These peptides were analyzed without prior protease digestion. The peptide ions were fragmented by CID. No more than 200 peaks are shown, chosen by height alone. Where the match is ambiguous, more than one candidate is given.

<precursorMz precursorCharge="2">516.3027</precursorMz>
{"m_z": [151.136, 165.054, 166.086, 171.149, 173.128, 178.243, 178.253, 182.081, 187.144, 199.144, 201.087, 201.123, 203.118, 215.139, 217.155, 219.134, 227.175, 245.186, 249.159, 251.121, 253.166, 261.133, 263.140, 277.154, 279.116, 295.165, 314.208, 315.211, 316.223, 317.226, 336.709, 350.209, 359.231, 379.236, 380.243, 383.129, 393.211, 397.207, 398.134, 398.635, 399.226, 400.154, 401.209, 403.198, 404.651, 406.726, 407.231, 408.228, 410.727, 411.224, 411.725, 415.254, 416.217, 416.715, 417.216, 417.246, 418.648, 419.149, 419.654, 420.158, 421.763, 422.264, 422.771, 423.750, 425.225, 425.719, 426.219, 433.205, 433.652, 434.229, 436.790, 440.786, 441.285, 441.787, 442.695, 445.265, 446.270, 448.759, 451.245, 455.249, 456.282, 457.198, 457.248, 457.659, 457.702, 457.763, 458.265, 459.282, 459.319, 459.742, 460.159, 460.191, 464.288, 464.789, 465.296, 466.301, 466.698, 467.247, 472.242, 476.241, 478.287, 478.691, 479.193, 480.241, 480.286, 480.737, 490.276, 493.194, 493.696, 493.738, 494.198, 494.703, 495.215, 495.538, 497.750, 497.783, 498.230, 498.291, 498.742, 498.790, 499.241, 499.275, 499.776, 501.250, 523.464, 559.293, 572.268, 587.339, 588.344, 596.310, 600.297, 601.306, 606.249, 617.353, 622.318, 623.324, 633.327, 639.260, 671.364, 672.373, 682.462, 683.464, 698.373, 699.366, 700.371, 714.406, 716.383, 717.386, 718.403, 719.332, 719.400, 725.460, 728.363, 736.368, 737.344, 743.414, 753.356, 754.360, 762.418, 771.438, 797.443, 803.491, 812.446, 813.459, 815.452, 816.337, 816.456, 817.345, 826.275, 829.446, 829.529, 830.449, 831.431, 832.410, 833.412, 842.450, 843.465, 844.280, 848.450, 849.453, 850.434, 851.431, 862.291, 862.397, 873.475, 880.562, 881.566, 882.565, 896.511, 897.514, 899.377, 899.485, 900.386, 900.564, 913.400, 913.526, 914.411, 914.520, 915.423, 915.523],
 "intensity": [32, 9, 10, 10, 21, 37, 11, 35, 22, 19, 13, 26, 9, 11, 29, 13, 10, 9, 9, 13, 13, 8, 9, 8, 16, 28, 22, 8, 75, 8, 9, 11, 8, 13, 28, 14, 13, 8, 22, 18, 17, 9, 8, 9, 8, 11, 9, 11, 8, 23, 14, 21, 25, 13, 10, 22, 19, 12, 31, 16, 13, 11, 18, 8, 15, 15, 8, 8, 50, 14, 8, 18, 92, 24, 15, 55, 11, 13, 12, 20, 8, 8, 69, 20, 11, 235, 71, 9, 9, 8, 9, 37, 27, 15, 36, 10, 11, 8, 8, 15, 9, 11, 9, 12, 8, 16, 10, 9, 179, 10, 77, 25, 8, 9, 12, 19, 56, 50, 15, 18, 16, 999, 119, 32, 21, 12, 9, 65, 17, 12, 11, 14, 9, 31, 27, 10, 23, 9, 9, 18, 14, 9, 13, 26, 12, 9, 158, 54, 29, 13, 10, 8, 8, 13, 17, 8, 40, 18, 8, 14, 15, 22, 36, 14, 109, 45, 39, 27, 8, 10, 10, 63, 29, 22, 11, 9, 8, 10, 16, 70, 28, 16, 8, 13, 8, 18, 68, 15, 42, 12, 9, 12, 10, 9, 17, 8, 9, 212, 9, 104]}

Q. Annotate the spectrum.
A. 217.16 [y2 +VV]; 316.22 [y3 +V]; 445.27 [y4 +E]; 617.35 [y6 +TA]; 718.40 [y7 +T]; 201.12 [b2 +SL]; 314.21 [b3 +L]; 415.25 [b4 +T]; 587.34 [b6 +TA]; 716.38 [b7 +E]; 815.45 [b8 +V]; 914.52 [b9 +V]; 199.14 [y2-H2O]; 498.29 [b5-H2O]; 698.37 [b7-H2O]; 797.44 [b8-H2O]; 896.51 [b9-H2O]; 173.13 [a2]; 399.23 [internal-AEVV]; 315.21 [b3 M+1]; 317.23 [y3 M+1]; 446.27 [y4 M+1]; 588.34 [b6 M+1]; 717.39 [b7 M+1]; 719.40 [y7 M+1]; 816.46 [b8 M+1]; 897.51 [b9-H2O M+1]; 915.52 [b9 M+1]

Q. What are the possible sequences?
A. SLLTTAEVVV - 0.99

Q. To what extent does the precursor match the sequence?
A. Calculation gives m/z 516.3028, hence an error of -0.2 ppm.

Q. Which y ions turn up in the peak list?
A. y2, y3, y4, y6 and y7.